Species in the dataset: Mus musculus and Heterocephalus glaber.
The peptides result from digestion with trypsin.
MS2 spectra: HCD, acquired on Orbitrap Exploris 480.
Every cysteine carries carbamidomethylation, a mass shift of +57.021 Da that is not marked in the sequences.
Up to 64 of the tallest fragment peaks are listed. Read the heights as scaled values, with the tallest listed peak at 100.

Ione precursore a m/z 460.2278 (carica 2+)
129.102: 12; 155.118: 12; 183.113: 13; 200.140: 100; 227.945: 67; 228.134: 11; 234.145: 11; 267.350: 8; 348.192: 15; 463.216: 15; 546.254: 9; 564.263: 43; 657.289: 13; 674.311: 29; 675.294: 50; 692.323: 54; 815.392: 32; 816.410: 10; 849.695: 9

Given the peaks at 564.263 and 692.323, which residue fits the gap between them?
Measured gap 128.060 versus residue mass 128.059: a match to glutamine (Q).

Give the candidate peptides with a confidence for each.
NIQTDNSK, very high

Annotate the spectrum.
a2+: 200.140
y6+: 692.323
y6-NH3+: 675.294
y5+: 564.263
y6-H2O+: 674.311
y3+: 348.192
y4+: 463.216
y1-H2O+: 129.102
y2+: 234.145
b2+: 228.134
y5-H2O+: 546.254

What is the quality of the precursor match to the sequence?
By calculation the m/z is 460.2276, which means an error of +0.4 ppm.

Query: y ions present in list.
y2, y3, y4, y5 and y6.

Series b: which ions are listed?
b2.